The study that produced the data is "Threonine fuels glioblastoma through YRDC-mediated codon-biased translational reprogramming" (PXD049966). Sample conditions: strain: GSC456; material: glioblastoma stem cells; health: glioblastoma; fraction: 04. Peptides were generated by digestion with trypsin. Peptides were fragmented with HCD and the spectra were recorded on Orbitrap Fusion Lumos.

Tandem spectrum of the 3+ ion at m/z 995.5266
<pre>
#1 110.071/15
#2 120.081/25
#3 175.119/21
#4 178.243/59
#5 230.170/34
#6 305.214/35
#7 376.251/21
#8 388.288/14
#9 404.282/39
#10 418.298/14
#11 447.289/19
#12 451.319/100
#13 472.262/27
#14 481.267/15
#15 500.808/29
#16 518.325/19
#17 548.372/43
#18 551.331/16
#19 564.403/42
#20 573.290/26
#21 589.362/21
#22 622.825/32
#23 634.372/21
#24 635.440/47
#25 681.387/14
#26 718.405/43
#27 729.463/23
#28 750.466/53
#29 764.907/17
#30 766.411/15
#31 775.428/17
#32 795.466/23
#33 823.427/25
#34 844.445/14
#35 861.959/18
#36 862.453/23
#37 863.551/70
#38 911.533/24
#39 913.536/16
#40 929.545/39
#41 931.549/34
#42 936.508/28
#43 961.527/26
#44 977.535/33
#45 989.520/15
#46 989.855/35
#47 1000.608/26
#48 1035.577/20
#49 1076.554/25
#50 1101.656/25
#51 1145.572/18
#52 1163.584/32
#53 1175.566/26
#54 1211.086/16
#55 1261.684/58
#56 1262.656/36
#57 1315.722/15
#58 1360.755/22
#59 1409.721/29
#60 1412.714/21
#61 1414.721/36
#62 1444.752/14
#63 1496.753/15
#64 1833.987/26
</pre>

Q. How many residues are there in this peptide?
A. Number of residues: 22.

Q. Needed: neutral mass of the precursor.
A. 2983.558 Da, calculated as (m/z − 1.00728) × 3.

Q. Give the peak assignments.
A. [(451.319, "y1 +K(tmtpro)"), (564.403, "y2 +L"), (635.440, "y3 +A"), (750.466, "y4 +D"), (863.551, "y5 +L"), (1000.608, "y6 +H"), (500.808, "y6++"), (1101.656, "y7 +T"), (551.331, "y7++"), (1261.684, "y8 +C(cam)"), (1360.755, "y9 +V"), (861.959, "y12++ +FSQ"), (404.282, "b1 +(tmtpro)-V"), (518.325, "b2 +N"), (589.362, "b3 +A"), (718.405, "b4 +E"), (775.428, "b5 +G"), (862.453, "b6 +S"), (961.527, "b7 +V"), (1076.554, "b8 +D"), (1163.584, "b9 +S"), (1262.656, "b10 +V"), (1409.721, "b11 +F"), (1496.753, "b12 +S"), (1175.566, "b19++"), (1211.086, "b20++ +A"), (844.445, "b6-H2O"), (1145.572, "b9-H2O"), (989.520, "precursor-H2O+++"), (989.855, "precursor-NH3+++"), (110.071, "immonium H"), (120.081, "immonium F"), (305.214, "cleaved tag")]

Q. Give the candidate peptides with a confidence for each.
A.
1. (tmtpro)-VNAEGSVDSVFSQVC(cam)THLDALK(tmtpro) 0.99

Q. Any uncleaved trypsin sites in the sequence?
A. Zero.

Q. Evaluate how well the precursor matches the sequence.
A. From the calculated m/z, 995.5263, an error of +0.3 ppm follows.

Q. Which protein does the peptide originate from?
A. Adenylate kinase isoenzyme 1 (AK1, P00568), residues 173 to 194.

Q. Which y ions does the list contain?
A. y1, y2, y3, y4, y5, y6, y7, y8, y9 and y12.